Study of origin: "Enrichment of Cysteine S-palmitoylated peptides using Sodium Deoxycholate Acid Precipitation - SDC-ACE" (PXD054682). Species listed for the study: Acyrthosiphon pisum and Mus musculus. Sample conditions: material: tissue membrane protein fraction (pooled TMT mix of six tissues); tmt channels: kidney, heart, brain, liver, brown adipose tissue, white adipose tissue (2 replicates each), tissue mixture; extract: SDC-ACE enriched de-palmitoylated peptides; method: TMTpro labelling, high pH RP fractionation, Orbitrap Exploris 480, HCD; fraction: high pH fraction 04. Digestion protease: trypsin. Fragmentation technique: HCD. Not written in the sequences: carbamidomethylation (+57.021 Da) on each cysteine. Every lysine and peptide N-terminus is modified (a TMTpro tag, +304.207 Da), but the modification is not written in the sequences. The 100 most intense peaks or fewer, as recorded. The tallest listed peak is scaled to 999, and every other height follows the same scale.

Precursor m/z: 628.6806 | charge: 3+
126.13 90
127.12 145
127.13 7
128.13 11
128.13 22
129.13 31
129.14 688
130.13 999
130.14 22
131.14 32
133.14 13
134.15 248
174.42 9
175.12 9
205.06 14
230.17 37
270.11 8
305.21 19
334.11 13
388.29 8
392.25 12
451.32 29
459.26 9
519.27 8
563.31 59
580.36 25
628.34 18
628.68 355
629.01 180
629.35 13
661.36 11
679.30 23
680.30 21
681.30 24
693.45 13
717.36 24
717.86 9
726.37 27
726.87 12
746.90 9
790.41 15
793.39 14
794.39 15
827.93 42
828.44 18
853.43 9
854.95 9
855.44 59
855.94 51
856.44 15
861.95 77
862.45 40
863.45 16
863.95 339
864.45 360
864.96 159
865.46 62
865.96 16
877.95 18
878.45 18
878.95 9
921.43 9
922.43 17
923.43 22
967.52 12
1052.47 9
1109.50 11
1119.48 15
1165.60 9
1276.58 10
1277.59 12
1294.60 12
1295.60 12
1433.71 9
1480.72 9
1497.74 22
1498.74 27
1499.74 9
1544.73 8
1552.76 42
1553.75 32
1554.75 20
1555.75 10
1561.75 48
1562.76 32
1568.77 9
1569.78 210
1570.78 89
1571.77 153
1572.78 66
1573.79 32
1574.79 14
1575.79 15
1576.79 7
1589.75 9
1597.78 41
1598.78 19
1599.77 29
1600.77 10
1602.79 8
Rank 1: SGNPTRNCLEK
Estimated probability: 90%
Molecular formula: C66[13C]14H136N20[15N]4O25S; Calculated mass: 1883.0180 Da; Precursor mass error: +1.0 ppm; Intensity explained: 53%; Bonds covered: 6 of 10; Protein's organism: Mus musculus; Residues the ladder does not order: G2-N3, P4-R6, N7-C8
Annotation:
mz,ion
451.32,y1
580.36,y2
693.45,y3
967.52,y5
661.36,y8++
746.90,y10++
392.25,b1
563.31,b3
459.26,b6++
1433.71,b10
717.36,b10++
628.68,p+++
305.21,tag ion
126.13,reporter
127.12,reporter
127.13,reporter
128.13,reporter
128.13,reporter
129.13,reporter
129.14,reporter
130.13,reporter
130.14,reporter
131.14,reporter
133.14,reporter
134.15,reporter
629.01,p+++ isotope
629.35,p+++ 2nd isotope
717.86,b10++ isotope